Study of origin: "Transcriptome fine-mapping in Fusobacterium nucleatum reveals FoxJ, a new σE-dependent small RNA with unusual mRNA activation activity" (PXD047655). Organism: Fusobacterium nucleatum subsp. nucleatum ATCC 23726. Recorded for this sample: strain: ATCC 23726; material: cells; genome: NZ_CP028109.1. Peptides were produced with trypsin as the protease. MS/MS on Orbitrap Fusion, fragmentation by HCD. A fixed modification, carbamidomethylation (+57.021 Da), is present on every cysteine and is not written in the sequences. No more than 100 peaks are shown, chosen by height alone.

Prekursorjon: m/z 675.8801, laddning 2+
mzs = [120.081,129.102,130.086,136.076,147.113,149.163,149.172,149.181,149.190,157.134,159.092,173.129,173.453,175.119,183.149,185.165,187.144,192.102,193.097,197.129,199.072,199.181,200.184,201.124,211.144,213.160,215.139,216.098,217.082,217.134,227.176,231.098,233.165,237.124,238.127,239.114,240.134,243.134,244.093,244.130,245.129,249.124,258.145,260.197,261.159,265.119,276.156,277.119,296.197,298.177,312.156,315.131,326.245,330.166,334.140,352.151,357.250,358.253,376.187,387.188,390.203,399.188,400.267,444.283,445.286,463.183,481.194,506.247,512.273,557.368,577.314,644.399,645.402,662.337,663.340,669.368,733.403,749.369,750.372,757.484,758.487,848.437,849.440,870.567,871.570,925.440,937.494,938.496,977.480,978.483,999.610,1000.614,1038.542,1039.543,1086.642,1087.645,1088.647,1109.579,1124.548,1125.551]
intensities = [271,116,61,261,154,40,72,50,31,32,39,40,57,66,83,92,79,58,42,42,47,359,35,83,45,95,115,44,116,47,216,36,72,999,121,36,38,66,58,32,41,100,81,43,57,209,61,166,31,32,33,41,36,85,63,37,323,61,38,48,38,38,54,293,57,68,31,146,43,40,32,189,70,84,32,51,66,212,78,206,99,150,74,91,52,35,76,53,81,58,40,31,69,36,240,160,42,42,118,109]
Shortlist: {"TYSEILSISPIK": "confident, 99%"}
Mods: none; Elemental formula: C62H103N13O20; Precursor mass error: +1.0 ppm; Explained intensity: 46%; Backbone bonds with an ion: 10 of 11; From protein: ATP synthase, subunit C (ntpC, D5RFM9); Residues: 71-82; Precursor neutral mass: 1349.746 Da; Order not shown by the fragments: T1-Y2
Marked peaks:
129.102 → y(1)-H2O
130.086 → y(1)-NH3
136.076 → imm Y
147.113 → y(1)
237.124 → a(2)
238.127 → a(2) 13C
260.197 → y(2)
265.119 → b(2)
298.177 → int ISP
312.156 → int SEI-H2O
330.166 → int SEI
334.140 → b(3)-H2O
352.151 → b(3)
357.250 → y(3)
358.253 → y(3) 13C
444.283 → y(4)
445.286 → y(4) 13C
463.183 → b(4)-H2O
481.194 → b(4)
557.368 → y(5)
644.399 → y(6)
645.402 → y(6) 13C
757.484 → y(7)
758.487 → y(7) 13C
870.567 → y(8)
871.570 → y(8) 13C
999.610 → y(9)
1000.614 → y(9) 13C
1086.642 → y(10)
1087.645 → y(10) 13C
1088.647 → y(10) 13C2
Likely co-fragmented peptide: ILFEVSGVTEEK (2+), giving b(2) 227.176, y(2) 276.156, y(4) 506.247, y(6) 662.337, y(7) 749.369, y(8) 848.437, y(9) 977.480, y(10) 1124.548